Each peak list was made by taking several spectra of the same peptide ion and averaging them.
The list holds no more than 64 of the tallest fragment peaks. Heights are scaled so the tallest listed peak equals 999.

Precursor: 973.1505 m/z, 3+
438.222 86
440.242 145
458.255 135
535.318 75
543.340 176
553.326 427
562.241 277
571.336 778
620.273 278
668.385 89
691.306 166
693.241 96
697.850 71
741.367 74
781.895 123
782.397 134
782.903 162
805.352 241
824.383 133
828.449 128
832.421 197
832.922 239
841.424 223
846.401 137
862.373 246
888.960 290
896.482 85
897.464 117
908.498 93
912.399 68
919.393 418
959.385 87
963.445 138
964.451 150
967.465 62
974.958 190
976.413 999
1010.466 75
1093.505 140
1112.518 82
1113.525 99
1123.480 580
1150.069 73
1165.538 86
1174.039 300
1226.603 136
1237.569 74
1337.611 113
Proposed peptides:
1. IGVTSLPPMGC(cam)LPASVTLFGGGNAGC(cam)VER, almost certain, 99%
Elemental formula: C125H205N35O39S3 | Calculated monoisotopic mass: 2916.4296 Da | Intensity explained: 64% | Order not shown by the fragments: I1-S5, P8-M9, G10-C11, P13-V16, T17-L18, G25-R29
Assignments:
620.273	y5
691.306	y6
805.352	y7
862.373	y8
919.393	y9
976.413	y10
1123.480	y11
562.241	y11²⁺
1337.611	y13
846.401	y17²⁺
1174.039	y23²⁺
458.255	b5
571.336	b6
668.385	b7
896.482	b9
1113.525	b11
1226.603	b12
959.385	y10-NH3
440.242	b5-H2O
553.326	b6-H2O
543.340	a6
967.465	prec-NH3³⁺

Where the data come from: Organism(s): Zea mays. Fragmentation = CID.